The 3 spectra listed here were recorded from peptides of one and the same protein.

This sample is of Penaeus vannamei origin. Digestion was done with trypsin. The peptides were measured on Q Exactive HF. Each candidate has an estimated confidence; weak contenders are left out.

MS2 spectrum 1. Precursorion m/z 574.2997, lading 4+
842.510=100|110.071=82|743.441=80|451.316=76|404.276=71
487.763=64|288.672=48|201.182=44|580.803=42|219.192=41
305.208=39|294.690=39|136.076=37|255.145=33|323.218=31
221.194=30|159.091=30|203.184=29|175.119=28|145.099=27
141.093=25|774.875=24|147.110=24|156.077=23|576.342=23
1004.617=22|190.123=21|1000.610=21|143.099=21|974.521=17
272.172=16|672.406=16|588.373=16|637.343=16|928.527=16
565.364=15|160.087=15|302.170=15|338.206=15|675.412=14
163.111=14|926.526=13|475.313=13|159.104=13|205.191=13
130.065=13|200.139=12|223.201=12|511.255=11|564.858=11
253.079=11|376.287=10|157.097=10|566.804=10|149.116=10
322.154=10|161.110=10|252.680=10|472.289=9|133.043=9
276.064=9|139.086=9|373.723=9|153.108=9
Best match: [+304.2054]-RDPSVN[+0.9840]WIC[+57.0215]DASHK[+304.2054], fairly high, 95%
Assigned peaks: y1 451.316 | y2 588.373 | y2 2+ 294.690 | y3 675.412 | y3 2+ 338.206 | y4 2+ 373.723 | y6 2+ 511.255 | b2 576.342 | b2 2+ 288.672 | b6 974.521 | b6 2+ 487.763 | b7 2+ 580.803 | b8 2+ 637.343 | b10 2+ 774.875 | imm(H) 110.071 | imm(C(cam)) 133.043 | imm(W) 159.091

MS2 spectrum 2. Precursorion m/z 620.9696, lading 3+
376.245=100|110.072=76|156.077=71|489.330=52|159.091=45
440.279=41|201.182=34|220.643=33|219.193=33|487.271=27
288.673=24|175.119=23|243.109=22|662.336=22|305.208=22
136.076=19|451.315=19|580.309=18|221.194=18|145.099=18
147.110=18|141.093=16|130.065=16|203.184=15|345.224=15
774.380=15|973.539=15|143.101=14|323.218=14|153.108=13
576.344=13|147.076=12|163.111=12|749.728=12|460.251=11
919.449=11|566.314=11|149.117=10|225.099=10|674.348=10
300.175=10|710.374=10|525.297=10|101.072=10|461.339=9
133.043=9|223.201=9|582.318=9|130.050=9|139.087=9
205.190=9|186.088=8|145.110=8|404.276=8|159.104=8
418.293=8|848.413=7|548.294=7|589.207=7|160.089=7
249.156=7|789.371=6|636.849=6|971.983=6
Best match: [+304.2054]-RDPSVNWIC[+57.0215]DASH, high, 99%
Assigned peaks: y1 156.077 | y2 243.109 | y5 589.207 | b2 576.344 | b2 2+ 288.673 | b6 973.539 | b6 2+ 487.271 | b7 2+ 580.309 | b8 2+ 636.849 | b10 2+ 774.380 | y2-H2O 225.099 | imm(H) 110.072 | imm(C(cam)) 133.043 | imm(W) 159.091

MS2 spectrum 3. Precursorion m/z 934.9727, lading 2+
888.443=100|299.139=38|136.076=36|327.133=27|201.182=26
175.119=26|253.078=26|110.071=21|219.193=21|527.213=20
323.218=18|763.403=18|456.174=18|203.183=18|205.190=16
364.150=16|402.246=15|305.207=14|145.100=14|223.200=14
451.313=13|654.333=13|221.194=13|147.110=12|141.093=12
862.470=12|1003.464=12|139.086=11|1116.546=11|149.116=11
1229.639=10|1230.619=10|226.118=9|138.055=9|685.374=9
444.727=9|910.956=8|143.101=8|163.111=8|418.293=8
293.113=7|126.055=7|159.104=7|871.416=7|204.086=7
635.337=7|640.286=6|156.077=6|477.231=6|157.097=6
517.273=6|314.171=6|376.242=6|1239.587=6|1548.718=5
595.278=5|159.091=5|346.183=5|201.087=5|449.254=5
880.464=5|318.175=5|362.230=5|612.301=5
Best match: YYEAILLDPHHDNIR, high, 99%
Assigned peaks: y1 175.119 | y3 402.246 | y4 517.273 | y5 654.333 | y7 888.443 | y7 2+ 444.727 | y8 1003.464 | y9 1116.546 | y10 1229.639 | b2 327.133 | b3 456.174 | b4 527.213 | y7-NH3 871.416 | a2 299.139 | EA internal 201.087 | YE internal 293.113 | EAI internal 314.171 | YEA internal 364.150 | YEAI internal 477.231 | imm(H) 110.071 | imm(Y) 136.076

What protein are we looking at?
Ribosomal protein L15 (C7M84_003377, A0A423TN92).

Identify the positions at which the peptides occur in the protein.
YYEAILLDPHHDNIR (129-143), RDPSVNWICDASH (144-156), RDPSVNWICDASHK (144-157).

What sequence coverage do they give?
14% of the sequence (29 out of 204 residues).